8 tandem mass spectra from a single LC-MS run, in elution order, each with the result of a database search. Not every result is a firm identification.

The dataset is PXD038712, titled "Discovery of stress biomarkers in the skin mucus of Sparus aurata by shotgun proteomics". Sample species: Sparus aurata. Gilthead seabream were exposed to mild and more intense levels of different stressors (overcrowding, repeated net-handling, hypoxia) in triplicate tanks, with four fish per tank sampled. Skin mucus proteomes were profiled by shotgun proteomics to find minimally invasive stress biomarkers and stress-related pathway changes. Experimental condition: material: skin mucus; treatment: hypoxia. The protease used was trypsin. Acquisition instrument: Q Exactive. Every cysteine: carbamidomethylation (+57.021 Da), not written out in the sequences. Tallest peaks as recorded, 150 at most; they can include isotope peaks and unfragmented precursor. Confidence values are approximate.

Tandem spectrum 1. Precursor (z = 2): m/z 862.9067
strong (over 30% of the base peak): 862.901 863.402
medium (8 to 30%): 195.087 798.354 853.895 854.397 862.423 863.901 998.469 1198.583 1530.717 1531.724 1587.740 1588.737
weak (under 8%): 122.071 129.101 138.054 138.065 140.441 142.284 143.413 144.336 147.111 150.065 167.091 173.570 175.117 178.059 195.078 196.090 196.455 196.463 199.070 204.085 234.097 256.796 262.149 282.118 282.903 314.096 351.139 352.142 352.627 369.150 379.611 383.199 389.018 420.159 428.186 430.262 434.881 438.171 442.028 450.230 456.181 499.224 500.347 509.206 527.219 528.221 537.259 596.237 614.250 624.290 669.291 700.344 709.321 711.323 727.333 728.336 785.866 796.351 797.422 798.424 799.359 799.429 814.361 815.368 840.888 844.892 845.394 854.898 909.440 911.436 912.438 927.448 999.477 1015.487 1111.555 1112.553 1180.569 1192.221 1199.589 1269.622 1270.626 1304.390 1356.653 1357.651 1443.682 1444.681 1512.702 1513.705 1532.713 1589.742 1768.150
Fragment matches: no assignments
Top candidate: no reliable match

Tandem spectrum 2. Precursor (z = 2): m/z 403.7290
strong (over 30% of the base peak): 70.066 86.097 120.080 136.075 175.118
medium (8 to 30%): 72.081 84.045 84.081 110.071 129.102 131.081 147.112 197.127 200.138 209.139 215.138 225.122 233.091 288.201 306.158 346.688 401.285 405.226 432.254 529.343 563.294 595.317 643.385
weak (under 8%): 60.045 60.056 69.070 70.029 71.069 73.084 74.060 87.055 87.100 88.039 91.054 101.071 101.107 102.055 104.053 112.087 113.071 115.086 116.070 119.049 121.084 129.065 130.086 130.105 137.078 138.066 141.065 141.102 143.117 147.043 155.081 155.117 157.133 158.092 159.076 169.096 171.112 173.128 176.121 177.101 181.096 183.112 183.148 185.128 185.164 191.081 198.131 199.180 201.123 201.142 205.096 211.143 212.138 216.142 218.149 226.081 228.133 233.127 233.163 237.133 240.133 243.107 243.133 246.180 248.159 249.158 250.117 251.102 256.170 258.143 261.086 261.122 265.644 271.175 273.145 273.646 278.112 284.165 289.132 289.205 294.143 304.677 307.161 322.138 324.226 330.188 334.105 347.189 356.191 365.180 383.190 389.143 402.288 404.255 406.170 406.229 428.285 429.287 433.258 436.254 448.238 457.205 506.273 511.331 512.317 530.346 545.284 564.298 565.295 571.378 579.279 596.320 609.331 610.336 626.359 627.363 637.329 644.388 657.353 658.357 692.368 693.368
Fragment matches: no assignments
Top candidate: unknown

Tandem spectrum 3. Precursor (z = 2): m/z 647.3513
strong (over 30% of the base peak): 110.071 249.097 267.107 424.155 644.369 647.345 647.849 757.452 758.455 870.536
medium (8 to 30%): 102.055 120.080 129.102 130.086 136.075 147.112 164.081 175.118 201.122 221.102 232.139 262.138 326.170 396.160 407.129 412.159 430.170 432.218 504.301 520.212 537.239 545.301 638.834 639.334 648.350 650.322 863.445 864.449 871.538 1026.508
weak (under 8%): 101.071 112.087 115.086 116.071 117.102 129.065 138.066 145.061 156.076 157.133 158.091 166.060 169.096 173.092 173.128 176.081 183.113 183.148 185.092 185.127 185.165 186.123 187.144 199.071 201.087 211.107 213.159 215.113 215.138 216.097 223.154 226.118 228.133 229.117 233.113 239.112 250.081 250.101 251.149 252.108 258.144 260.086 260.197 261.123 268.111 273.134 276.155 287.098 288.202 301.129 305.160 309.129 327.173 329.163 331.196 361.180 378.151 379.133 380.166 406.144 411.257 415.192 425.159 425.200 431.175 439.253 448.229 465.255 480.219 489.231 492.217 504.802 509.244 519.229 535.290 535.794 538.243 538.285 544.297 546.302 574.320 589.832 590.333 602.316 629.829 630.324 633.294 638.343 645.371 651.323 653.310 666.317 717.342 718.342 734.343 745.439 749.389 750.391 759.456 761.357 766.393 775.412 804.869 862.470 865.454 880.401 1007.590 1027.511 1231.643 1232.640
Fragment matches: no assignments
Top candidate: none found
Part of the spectrum fits: EHYPLDLYDK, 2+, precursor 646.81. Ions: y1 147.112, y2 262.138, b2 267.107, y3 425.200, b3 430.170, y4 538.285, y5 653.310, y6 766.393, y7 863.445, y8 1026.508

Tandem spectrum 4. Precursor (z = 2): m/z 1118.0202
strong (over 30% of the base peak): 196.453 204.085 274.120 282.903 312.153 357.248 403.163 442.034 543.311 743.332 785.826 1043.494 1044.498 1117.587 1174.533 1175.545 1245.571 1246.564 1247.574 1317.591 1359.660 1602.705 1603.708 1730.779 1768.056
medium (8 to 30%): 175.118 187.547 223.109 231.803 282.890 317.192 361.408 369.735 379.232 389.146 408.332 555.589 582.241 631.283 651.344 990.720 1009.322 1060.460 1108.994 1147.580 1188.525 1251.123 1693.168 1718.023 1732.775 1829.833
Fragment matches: no assignments
Top candidate: unassigned

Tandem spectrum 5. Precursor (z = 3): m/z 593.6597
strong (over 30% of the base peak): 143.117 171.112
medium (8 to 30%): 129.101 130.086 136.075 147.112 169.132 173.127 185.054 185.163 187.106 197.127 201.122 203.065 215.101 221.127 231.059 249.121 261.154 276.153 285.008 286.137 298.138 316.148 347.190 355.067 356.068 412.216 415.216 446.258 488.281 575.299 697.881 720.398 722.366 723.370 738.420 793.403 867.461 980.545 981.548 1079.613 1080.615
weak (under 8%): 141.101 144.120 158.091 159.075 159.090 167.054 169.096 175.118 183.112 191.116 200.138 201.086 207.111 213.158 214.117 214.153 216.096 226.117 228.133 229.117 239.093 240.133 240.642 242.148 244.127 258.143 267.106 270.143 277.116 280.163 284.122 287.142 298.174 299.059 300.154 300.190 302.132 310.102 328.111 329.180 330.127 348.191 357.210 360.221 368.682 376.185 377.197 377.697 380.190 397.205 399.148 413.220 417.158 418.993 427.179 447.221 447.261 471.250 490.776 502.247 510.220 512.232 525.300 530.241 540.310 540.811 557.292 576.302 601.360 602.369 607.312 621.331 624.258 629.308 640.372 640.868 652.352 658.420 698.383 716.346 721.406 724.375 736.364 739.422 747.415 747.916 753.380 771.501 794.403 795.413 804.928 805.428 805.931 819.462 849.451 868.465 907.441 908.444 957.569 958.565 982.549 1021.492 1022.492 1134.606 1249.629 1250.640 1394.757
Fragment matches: no assignments
Top candidate: no reliable match

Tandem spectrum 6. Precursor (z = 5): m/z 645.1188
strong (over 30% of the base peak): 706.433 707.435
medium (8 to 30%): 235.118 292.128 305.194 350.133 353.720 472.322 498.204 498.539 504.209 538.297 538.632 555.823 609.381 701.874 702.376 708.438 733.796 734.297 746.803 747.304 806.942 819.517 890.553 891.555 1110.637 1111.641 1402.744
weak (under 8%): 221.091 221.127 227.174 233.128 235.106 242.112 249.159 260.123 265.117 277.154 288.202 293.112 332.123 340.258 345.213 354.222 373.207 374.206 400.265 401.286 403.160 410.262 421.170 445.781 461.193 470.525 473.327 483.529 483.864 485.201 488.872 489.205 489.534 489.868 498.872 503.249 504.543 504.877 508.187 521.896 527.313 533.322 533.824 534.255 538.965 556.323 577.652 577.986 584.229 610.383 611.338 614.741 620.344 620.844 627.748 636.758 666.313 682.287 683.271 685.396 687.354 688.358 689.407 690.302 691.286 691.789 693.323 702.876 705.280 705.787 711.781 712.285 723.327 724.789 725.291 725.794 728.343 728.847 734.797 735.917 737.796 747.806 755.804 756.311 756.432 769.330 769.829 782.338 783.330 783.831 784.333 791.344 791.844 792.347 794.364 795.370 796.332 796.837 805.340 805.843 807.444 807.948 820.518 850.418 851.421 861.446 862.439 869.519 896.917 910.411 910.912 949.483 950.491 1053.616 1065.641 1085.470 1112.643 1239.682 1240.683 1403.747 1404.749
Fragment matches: no assignments
Top candidate: no peptide assigned

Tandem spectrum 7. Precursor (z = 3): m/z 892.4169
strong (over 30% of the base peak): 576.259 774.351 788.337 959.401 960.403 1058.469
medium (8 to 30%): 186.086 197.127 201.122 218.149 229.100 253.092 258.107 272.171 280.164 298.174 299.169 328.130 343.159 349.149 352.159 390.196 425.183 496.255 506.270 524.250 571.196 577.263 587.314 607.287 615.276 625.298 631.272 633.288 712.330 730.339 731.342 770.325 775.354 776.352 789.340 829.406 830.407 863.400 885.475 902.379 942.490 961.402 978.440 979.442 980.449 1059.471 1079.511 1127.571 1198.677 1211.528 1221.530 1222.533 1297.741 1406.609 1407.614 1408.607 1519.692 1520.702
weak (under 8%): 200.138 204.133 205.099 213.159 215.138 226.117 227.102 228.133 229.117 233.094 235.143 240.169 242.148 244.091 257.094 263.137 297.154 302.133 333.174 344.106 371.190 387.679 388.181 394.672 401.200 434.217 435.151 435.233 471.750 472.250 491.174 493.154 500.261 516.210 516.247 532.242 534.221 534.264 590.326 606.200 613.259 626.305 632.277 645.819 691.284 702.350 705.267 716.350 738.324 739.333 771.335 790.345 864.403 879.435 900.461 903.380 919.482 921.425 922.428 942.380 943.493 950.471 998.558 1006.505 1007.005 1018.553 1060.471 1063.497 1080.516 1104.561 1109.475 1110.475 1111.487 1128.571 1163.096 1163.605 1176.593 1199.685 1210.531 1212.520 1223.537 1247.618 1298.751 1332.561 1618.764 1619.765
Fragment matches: no assignments
Top candidate: none found
Part of the spectrum fits: SSTLQEFVQNLSQTMGFPQDQMR, 3+, precursor 891.42. Ions: y3 434.217, y7 921.425, y8 978.440, y10 1210.531, b11 1247.618

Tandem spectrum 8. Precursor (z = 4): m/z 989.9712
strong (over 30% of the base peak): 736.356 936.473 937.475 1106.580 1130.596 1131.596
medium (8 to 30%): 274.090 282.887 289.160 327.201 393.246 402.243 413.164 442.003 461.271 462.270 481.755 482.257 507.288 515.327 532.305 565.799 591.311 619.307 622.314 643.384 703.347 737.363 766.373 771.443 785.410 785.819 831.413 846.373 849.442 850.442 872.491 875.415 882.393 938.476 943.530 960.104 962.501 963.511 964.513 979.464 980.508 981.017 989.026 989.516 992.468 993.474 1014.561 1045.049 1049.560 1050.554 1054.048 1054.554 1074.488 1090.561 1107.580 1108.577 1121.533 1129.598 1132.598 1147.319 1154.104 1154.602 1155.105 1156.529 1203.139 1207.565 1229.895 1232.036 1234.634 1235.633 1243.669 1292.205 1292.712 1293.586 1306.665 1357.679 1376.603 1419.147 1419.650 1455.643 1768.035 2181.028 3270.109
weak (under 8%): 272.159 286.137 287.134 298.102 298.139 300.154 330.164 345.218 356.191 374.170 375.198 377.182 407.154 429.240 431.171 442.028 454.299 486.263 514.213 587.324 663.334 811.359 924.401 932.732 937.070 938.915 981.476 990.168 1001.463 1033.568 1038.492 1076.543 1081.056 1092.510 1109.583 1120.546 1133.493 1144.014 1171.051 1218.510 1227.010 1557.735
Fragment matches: no assignments
Top candidate: no peptide assigned